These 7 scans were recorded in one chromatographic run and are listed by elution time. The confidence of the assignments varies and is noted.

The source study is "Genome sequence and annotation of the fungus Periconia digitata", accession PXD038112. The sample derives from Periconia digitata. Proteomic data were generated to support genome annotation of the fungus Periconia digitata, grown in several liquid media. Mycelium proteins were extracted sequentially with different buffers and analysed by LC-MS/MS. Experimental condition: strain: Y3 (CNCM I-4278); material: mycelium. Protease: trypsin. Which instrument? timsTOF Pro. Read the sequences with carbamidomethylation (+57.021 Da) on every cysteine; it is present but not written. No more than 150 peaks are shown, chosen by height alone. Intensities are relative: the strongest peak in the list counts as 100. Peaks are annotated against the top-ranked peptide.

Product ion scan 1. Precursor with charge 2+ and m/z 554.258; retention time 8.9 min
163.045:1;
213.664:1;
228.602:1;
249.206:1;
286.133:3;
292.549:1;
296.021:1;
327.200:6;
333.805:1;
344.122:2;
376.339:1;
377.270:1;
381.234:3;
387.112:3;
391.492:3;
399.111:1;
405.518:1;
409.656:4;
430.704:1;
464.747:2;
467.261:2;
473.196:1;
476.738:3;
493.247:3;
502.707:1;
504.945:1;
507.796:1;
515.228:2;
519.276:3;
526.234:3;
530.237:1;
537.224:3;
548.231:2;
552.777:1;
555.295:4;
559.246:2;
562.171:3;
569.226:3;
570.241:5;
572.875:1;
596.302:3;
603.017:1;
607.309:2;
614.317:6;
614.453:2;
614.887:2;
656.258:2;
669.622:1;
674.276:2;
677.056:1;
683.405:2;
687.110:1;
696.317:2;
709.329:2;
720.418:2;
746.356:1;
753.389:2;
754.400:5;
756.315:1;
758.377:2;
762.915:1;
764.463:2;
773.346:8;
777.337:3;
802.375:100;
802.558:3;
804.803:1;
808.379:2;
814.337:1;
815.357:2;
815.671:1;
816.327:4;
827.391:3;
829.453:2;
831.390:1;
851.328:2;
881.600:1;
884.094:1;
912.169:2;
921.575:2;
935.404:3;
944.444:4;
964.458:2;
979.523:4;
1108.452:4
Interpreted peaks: nothing assigned
Best hit: no confident match

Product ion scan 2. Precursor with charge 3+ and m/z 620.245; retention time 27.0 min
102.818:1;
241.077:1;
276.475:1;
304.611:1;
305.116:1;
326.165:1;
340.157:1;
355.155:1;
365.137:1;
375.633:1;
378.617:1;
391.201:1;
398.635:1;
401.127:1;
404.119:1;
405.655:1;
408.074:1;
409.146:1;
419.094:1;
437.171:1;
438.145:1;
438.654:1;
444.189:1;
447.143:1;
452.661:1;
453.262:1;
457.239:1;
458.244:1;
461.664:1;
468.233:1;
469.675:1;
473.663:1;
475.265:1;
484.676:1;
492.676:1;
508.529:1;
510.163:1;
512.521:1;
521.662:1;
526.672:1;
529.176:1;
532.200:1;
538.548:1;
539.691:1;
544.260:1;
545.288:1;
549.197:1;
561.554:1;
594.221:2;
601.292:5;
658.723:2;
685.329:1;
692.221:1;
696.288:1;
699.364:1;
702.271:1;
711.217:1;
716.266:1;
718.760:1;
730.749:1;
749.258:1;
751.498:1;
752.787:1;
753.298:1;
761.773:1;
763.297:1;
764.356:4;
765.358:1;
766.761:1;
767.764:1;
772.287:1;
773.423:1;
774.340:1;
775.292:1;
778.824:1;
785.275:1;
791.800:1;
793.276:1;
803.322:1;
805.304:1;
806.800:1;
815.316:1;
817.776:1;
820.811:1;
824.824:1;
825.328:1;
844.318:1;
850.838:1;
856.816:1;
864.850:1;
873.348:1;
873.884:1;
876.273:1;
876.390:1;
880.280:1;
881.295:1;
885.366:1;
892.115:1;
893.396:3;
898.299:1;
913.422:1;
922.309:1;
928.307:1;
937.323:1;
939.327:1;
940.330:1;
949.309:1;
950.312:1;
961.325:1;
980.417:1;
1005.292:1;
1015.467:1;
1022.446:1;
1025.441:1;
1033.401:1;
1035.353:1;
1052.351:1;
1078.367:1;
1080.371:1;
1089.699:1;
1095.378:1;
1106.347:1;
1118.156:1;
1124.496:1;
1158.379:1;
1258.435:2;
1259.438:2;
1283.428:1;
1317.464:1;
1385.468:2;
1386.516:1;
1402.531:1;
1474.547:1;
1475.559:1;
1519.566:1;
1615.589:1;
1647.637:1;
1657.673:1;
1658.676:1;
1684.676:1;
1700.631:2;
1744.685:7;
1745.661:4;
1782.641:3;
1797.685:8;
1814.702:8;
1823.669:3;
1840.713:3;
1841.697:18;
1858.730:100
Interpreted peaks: 457.239 y3 | 601.292 y5 | 764.356 y6 | 893.396 y7 | 1022.446 y8 | 1519.566 y12 | 1647.637 y13 | 1744.685 y14 | 340.157 b3 | 1095.378 b9 | 1258.435 b10 | 815.316 y13-H2O^2+ | 949.309 b8-NH3 | 1385.468 b12-NH3 | 1858.730 parent | 458.244 y3 isotope | 765.358 y6 isotope | 950.312 b8-NH3 isotope | 1259.438 b10 isotope
Best hit: NPQEITTEEYGSFYK and an iron(III) ion in place of three protons (+52.911 Da), position not fixed by the fragments (tentative, 40%) / something else (tentative, 60%)

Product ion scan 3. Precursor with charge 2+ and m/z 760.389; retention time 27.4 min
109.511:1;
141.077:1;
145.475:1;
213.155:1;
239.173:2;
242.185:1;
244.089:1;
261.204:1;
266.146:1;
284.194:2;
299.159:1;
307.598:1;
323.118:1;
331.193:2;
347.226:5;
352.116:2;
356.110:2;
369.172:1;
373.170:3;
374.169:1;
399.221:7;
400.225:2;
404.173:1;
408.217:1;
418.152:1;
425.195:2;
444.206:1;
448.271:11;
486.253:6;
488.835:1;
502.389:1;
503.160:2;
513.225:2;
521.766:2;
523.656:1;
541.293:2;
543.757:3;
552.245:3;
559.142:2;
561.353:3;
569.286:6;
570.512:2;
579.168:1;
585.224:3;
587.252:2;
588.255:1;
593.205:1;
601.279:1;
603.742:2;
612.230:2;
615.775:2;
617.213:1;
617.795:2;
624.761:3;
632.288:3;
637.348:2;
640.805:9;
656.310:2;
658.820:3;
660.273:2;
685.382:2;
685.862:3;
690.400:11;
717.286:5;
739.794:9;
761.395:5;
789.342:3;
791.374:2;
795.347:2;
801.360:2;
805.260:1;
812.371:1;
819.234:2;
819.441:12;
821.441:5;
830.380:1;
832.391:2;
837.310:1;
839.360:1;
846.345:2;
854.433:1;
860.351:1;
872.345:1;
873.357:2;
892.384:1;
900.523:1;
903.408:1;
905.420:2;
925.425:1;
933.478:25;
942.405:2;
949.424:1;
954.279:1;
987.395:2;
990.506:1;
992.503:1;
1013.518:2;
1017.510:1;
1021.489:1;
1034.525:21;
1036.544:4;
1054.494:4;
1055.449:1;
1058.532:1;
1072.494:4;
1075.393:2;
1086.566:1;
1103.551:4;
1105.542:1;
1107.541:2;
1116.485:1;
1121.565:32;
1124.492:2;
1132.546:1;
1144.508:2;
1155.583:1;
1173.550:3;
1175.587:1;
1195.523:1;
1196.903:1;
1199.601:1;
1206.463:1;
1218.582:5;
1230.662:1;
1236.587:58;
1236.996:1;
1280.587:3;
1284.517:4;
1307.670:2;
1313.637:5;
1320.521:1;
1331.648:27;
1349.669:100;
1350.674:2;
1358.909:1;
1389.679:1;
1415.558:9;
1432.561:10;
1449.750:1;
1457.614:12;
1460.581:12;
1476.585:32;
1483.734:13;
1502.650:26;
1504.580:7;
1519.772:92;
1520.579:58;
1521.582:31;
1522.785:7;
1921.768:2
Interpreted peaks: 347.226 y3 | 448.271 y4 | 561.353 y5 | 690.400 y6 | 819.441 y7 | 933.478 y8 | 1034.525 y9 | 1121.565 y10 | 1236.587 y11 | 1349.669 y12 | 284.194 b3 | 399.221 b4 | 486.253 b5 | 830.380 b8 | 1072.494 b10 | 1173.550 b11 | 242.185 y2-H2O | 1017.510 y9-NH3 | 1103.551 y10-H2O | 1218.582 y11-H2O | 1331.648 y12-H2O | 569.286 b6-H2O | 812.371 b8-H2O | 942.405 b9-NH3 | 1054.494 b10-H2O | 1519.772 parent | 244.089 internal-NE | 418.152 internal-DSTN | 400.225 b4 isotope | 1350.674 y12 isotope
Best hit: AVIDSTNEELTSLK (firm, 99%)

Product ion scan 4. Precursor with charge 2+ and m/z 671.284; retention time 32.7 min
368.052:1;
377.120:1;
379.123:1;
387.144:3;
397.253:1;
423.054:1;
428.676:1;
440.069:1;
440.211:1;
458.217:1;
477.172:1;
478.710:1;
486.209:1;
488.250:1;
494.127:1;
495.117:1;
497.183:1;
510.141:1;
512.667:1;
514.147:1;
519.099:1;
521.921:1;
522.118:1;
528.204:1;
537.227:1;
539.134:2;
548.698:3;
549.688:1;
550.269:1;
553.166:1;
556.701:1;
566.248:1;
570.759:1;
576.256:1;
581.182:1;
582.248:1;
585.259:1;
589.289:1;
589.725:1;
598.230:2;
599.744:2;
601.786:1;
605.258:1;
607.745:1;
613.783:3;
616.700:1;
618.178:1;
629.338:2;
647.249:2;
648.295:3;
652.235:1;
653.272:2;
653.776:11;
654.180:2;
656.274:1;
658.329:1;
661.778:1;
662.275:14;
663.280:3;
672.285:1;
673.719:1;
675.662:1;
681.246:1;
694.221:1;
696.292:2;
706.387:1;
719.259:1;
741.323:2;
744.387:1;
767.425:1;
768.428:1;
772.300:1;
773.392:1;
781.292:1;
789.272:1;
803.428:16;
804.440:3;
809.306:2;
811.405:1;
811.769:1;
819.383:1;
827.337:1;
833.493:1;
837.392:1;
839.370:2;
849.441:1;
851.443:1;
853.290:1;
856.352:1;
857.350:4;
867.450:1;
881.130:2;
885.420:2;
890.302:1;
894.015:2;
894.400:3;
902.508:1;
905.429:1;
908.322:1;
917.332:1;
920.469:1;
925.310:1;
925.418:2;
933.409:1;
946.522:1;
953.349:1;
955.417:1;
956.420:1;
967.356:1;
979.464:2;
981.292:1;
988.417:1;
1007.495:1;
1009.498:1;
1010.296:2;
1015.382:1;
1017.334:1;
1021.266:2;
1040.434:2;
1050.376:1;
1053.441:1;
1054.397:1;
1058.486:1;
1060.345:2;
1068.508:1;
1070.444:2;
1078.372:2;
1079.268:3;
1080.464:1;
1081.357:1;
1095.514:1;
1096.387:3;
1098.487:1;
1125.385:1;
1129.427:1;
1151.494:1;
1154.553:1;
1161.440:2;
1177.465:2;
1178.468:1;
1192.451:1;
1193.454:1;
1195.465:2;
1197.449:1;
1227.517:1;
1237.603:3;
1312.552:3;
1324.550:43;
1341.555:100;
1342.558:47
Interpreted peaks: 706.387 y6 | 803.428 y7 | 902.508 y8 | 1070.444 y9 | 585.259 y10^2+ | 440.069 b4 | 539.134 b5 | 1096.387 b10 | 1195.465 b11 | 488.250 y4-H2O | 1151.494 y10-H2O | 576.256 y10-H2O^2+ | 605.258 y11-NH3^2+ | 618.178 b6-H2O | 1078.372 b10-H2O | 662.275 parent-H2O^2+ | 1341.555 parent | 1342.558 parent isotope
Best hit: DGVDVPSLEMVK + an iron(III) ion in place of three protons (+52.911 Da) (site open) (tentative, 40%) / something else (tentative, 60%)

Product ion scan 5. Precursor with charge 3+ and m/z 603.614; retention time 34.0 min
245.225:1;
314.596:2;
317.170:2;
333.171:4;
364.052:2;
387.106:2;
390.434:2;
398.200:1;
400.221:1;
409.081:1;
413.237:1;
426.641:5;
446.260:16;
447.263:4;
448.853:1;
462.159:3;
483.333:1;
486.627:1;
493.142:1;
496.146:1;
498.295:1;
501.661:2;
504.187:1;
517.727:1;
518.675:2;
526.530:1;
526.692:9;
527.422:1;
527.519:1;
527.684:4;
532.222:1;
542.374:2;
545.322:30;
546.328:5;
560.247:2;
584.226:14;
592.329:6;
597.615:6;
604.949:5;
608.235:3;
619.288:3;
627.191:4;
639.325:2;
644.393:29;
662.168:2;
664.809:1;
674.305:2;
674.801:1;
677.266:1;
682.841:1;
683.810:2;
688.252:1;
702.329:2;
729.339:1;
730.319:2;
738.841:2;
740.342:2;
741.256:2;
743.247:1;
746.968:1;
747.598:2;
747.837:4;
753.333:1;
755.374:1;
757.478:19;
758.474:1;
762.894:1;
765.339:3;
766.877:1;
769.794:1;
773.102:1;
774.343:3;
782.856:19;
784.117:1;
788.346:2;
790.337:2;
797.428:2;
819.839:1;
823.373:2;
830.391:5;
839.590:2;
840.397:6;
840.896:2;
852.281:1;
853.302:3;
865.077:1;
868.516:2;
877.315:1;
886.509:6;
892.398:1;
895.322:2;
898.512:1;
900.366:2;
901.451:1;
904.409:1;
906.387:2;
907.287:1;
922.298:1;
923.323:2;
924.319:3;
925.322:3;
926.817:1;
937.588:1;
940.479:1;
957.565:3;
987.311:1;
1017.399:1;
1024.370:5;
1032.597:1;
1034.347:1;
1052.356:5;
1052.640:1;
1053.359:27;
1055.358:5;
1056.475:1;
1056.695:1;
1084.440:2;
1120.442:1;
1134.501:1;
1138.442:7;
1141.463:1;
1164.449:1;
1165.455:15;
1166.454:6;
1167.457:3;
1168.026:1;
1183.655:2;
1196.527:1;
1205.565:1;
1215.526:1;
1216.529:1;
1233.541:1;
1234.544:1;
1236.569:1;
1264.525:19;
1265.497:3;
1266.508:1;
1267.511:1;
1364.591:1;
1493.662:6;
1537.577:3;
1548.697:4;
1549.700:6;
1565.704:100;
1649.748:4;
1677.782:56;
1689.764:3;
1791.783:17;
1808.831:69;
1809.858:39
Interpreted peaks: 333.171 y3 | 446.260 y4 | 545.322 y5 | 644.393 y6 | 757.478 y7 | 886.509 y8 | 957.565 y9 | 1183.655 y11 | 592.329 y11^2+ | 1493.662 y13 | 782.856 y14^2+ | 1677.782 y15 | 852.281 b7 | 923.323 b8 | 1052.356 b9 | 1165.455 b10 | 1264.525 b11 | 868.516 y8-H2O | 774.343 y14-NH3^2+ | 830.391 y15-H2O^2+ | 1034.347 b9-H2O | 895.322 a8 | 597.615 parent-H2O^3+ | 1808.831 parent | 413.237 internal-AELV | 447.263 y4 isotope | 546.328 y5 isotope | 1166.454 b10 isotope | 1167.457 b10 2nd isotope
Best hit: MLAEQPEAELVVLGEK with an iron(III) ion in place of three protons (+52.911 Da) (unlocalised) (good, 90%)

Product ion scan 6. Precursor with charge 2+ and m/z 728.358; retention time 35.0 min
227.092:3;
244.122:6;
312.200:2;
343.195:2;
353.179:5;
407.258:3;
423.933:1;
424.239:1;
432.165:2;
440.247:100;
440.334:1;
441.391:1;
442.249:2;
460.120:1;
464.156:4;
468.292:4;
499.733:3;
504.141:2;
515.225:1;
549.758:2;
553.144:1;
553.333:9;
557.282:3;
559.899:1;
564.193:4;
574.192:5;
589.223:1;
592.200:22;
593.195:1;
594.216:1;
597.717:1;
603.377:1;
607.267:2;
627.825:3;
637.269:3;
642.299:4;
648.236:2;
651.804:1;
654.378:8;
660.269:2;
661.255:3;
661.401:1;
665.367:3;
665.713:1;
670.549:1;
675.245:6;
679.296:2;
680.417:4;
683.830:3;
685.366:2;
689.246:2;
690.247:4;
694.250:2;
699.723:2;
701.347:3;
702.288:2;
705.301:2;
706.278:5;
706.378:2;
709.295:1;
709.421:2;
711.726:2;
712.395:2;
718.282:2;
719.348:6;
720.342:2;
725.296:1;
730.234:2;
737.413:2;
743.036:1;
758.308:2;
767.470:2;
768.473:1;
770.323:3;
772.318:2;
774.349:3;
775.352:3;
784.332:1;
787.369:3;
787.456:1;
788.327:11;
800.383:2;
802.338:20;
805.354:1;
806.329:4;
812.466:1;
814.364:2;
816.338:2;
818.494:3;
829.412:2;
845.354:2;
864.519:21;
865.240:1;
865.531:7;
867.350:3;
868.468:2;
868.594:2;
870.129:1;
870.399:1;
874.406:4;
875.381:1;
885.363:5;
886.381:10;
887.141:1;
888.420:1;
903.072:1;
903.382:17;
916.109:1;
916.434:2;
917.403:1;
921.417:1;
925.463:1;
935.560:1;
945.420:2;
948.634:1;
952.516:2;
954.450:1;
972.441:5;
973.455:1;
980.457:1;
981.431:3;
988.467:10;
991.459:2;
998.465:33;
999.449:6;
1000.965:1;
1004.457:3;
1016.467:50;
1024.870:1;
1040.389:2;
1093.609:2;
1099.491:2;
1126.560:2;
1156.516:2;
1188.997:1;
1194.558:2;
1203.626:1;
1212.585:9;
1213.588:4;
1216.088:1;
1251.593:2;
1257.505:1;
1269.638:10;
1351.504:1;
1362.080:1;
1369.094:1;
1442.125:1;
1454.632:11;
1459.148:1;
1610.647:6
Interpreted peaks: 343.195 y4 | 440.247 y5 | 553.333 y6 | 654.378 y7 | 767.470 y8 | 864.519 y9 | 935.560 y10 | 1093.609 y12 | 592.200 b6 | 689.246 b7 | 802.338 b8 | 903.382 b9 | 1016.467 b10 | 1212.585 b12 | 574.192 b6-H2O | 784.332 b8-H2O | 885.363 b9-H2O | 998.465 b10-H2O | 1194.558 b12-H2O | 1251.593 b13-H2O | 661.255 a7 | 988.467 a10 | 719.348 parent-H2O^2+ | 768.473 y8 isotope | 1213.588 b12 isotope
Best hit: CSDTGAPITIPVGPA (firm, 99%)

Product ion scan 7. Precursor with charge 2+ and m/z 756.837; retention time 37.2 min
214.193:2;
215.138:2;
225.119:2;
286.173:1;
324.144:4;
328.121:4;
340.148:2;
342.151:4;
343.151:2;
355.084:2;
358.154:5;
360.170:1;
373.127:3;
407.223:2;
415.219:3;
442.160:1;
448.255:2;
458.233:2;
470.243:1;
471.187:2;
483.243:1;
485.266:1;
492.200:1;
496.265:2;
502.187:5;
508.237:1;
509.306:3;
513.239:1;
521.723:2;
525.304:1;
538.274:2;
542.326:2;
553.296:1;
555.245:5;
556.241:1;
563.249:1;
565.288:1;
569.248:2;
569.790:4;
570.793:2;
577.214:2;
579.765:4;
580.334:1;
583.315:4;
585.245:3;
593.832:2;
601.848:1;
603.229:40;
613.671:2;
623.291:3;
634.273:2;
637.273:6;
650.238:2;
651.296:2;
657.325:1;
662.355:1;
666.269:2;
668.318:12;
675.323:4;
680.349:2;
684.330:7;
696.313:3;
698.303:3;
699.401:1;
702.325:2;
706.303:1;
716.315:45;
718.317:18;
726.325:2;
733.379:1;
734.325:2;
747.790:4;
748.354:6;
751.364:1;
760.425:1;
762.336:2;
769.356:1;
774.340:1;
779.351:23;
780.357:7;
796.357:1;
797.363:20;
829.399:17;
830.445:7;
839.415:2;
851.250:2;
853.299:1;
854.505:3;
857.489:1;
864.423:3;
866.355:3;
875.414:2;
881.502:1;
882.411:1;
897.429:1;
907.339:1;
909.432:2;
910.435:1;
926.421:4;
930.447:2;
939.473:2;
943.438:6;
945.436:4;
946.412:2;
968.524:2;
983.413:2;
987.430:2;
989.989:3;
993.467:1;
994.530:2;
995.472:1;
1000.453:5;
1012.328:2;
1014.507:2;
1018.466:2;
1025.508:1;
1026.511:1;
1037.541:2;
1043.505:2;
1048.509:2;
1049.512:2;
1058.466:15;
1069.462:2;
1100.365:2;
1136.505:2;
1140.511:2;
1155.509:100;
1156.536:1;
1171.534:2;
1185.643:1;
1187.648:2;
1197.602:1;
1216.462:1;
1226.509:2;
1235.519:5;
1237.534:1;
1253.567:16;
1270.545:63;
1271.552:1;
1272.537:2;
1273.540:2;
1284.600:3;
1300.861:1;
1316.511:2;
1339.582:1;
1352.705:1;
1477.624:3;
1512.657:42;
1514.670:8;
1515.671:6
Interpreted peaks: 342.151 y2 | 502.187 y3 | 603.229 y4 | 716.315 y5 | 829.399 y6 | 943.438 y7 | 1058.466 y8 | 1155.509 y9 | 1270.545 y10 | 358.154 b3 | 797.363 b7 | 1171.534 b10 | 324.144 y2-H2O | 698.303 y5-H2O | 926.421 y7-NH3 | 569.248 y9-H2O^2+ | 225.119 b2-H2O | 340.148 b3-H2O | 666.269 b6-H2O | 779.351 b7-H2O | 993.467 b9-H2O | 1339.582 b11-H2O | 215.138 a2 | 553.296 internal-PDNLL | 343.151 y2 isotope | 780.357 b7-H2O isotope | 1271.552 y10 isotope
Best hit: EIDPDNLLTCWH (firm, 99%)